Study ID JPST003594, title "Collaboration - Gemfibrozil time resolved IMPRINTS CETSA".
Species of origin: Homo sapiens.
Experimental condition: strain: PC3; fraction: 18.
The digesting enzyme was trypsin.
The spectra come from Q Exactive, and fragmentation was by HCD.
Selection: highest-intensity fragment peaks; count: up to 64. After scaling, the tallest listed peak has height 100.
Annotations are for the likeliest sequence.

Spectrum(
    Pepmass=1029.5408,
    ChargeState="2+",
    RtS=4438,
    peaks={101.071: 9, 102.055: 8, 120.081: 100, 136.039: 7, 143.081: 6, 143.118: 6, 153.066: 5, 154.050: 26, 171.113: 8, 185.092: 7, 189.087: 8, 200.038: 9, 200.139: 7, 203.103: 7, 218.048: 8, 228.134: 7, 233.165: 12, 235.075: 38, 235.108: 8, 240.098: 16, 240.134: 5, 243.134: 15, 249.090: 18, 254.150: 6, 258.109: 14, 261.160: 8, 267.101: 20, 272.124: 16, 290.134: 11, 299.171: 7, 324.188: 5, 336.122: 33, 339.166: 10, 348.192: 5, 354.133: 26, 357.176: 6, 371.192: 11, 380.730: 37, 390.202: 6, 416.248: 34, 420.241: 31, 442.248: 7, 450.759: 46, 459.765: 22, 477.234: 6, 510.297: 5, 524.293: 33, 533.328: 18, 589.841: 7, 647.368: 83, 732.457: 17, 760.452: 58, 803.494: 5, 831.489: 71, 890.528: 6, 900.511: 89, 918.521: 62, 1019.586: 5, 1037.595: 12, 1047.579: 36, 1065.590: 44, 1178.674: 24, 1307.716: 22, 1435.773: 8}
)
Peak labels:
101.071 immonium Q
102.055 y1-H2O
120.081 immonium F
143.118 int. VA-CO
171.113 int. VA
200.139 int. IN-CO
203.103 y2-CH4SO
228.134 int. IN
233.165 int. FI-CO
235.075 int. SM(ox)
235.108 int. SF
240.098 int. EQ-H2O
243.134 int. IE
249.090 y2-H2O
258.109 int. EQ
261.160 int. FI
267.101 y2
290.134 y3-CH4SO
299.171 int. NLA
336.122 y3-H2O
339.166 int. EQV-H2O
348.192 int. SFI
354.133 y3
357.176 int. EQV
371.192 int. IEQ
390.202 int. FIE
420.241 b1
477.234 int. SFIE
533.328 b2
647.368 b3
732.457 a4
760.452 b4
803.494 a5
831.489 b5
890.528 a6
900.511 b6-H2O
918.521 b6
1037.595 a7
1047.579 b7-H2O
1065.590 b7
1178.674 b8
1307.716 b9
1435.773 b10
Call: (tmtpro)-DINLASFIEQVAVSM(ox)T
Match probability: 99%
Runners-up: none
Mods: a TMTpro tag on the N-terminus and oxidation on M15; Monoisotopic mass: 2057.0675 Da; Explained intensity: 77%; Cleavages seen: 12 of 15; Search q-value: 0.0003; Source protein: Pterin-4-alpha-carbinolamine dehydratase (PCBD1, P61457); Neutral mass: 2057.067 Da; Residues whose order the peaks leave open: V11-V13, M15-T16